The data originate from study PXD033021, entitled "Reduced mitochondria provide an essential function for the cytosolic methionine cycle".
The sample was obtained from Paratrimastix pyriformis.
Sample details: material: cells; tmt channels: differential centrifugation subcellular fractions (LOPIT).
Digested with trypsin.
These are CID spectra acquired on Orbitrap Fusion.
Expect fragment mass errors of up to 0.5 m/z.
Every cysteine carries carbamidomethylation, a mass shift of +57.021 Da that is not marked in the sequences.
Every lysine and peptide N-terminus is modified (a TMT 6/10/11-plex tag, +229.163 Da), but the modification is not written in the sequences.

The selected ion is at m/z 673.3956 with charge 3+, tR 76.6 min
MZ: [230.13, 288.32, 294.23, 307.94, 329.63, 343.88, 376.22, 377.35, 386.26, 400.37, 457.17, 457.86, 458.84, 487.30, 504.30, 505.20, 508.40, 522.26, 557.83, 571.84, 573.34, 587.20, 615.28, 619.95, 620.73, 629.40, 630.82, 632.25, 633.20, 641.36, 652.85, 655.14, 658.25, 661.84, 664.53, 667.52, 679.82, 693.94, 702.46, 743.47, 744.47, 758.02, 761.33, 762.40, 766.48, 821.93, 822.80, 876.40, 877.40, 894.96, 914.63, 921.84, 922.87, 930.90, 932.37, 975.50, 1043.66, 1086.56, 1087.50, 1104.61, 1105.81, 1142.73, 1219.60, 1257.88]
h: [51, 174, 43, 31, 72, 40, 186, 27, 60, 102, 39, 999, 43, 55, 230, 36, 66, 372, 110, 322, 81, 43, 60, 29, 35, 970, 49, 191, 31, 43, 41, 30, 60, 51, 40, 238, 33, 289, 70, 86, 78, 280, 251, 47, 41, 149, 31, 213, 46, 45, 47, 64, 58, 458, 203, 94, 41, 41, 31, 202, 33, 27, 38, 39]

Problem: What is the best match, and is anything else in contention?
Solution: {"KVLDEVDEQQK": 0.99}

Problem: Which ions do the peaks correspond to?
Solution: 294.23 -> b1^2, 343.88 -> b2^2, 376.22 -> y1, 377.35 -> y1 13C, 400.37 -> b3^2, 457.86 -> b4^2, 487.30 -> y2-17, 504.30 -> y2, 505.20 -> y2 13C, 522.26 -> b5^2, 571.84 -> b6^2, 615.28 -> y3-17, 629.40 -> b7^2, 632.25 -> y3, 633.20 -> y3 13C, 667.52 -> precursor-18^3, 693.94 -> b8^2, 743.47 -> y4-18, 758.02 -> b9^2, 761.33 -> y4, 762.40 -> y4 13C, 821.93 -> b10^2, 876.40 -> y5, 877.40 -> y5 13C, 914.63 -> b4, 975.50 -> y6, 1043.66 -> b5, 1104.61 -> y7, 1142.73 -> b6, 1219.60 -> y8

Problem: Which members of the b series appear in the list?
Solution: b1, b2, b3, b4, b5, b6, b7, b8, b9 and b10.